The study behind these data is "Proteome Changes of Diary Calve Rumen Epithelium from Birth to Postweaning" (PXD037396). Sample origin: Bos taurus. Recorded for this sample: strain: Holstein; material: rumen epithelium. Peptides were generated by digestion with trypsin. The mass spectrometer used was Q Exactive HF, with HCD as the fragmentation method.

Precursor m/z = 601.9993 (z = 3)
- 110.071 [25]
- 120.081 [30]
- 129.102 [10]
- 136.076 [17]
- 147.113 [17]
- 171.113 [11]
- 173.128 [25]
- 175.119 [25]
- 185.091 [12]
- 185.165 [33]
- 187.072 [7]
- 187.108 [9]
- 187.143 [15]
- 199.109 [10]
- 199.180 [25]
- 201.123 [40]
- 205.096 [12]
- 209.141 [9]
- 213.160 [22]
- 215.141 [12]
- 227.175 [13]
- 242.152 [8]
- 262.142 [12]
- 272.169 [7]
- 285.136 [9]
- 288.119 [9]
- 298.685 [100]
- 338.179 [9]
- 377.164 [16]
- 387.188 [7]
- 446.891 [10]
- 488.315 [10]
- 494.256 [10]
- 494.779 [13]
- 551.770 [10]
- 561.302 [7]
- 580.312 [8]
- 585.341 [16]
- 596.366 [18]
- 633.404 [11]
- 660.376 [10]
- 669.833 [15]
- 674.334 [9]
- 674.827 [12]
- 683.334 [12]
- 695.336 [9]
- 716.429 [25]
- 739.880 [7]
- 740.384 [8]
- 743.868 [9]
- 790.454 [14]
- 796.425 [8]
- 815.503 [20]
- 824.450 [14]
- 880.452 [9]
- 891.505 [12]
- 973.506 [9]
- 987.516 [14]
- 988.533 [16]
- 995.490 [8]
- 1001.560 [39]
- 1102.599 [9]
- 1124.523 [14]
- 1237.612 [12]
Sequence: VLLLQLEDGKDLEYR
Assignment confidence: 0.99
Elemental formula: C81H134N20O26 | Monoisotopic mass: 1802.9778 Da | Error: -1.0 ppm | Intensity explained: 24% | Protein: Unconventional myosin-Va (MYO5A, G3MZH3) | Location: 37-51 | Taxon: Bos taurus | Observed mass: 1802.976 Da | Order not shown by the fragments: V1-L2, G9-K10, L12-E13
What each peak is: 175.119 y1, 338.179 y2, 580.312 y4, 695.336 y5, 880.452 y7, 995.490 y8, 1124.523 y9, 1237.612 y10, 683.334 y11++, 739.880 y12++, 796.425 y13++, 213.160 b2, 674.334 y11-H2O++, 674.827 y11-NH3++, 660.376 b12-H2O++, 185.165 a2, 136.076 immonium Y, 740.384 y12++ M+1
Probable second peptide in the scan: VTGEVLDILSR [z=2] - 201.123 b2, 387.188 b4, 716.429 y6, 815.503 y7, 1001.560 y9